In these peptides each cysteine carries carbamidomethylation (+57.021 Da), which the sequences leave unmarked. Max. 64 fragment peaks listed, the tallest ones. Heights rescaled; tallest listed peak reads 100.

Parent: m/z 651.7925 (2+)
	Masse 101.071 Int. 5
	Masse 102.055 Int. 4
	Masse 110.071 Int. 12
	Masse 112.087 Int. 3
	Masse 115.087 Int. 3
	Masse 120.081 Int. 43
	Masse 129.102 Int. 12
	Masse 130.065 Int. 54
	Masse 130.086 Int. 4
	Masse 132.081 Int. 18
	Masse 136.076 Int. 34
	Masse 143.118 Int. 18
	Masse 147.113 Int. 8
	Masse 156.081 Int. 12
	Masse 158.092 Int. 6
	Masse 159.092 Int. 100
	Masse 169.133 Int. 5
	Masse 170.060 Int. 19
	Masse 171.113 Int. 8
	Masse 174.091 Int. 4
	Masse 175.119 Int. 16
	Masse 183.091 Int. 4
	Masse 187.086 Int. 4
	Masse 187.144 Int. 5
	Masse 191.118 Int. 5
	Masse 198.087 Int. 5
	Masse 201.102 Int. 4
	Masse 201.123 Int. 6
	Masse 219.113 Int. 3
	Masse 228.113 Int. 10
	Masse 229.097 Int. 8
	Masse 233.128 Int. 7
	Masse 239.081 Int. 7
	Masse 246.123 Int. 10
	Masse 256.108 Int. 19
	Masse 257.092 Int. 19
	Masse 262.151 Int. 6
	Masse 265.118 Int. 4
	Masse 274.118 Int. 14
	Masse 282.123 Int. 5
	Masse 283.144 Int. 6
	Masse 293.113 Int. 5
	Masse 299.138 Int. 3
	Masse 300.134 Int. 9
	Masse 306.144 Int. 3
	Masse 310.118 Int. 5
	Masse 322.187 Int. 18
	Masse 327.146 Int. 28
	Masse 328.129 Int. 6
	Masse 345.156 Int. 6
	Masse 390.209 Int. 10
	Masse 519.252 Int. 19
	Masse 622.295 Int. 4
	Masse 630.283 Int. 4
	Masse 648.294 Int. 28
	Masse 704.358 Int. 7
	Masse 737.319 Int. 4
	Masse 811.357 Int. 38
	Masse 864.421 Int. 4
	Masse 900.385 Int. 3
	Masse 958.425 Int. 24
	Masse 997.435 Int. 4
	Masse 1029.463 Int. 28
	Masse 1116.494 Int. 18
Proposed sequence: WSAFYEEQSR, probability 99%
Modified residues: none
Theoretical neutral mass: 1301.5677 Da
Intensity explained: 59%
Order not shown by the fragments: none
Fragment assignments:
- 159.09: immonium W
- 120.08: immonium F
- 811.36: y6
- 136.08: immonium Y
- 327.15: b3-H2O
- 648.29: y5
- 1029.46: y8
- 958.43: y7
- 256.11: b2-H2O
- 519.25: y4
- 1116.49: y9
- 175.12: y1
- 274.12: b2
- 390.21: y3
- 246.12: a2
- 262.15: y2
- 345.16: b3
- 158.09: y1-NH3
- 191.12: internal-AF-CO
- 101.07: immonium Q
- 293.11: internal-YE
- 102.06: immonium E
- 630.28: y5-H2O
- 265.12: internal-YE-CO
- 112.09: immonium R-NH3
- 306.14: internal-SAF
- 219.11: internal-AF

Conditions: Protease used: trypsin. Measured on Q Exactive (HCD).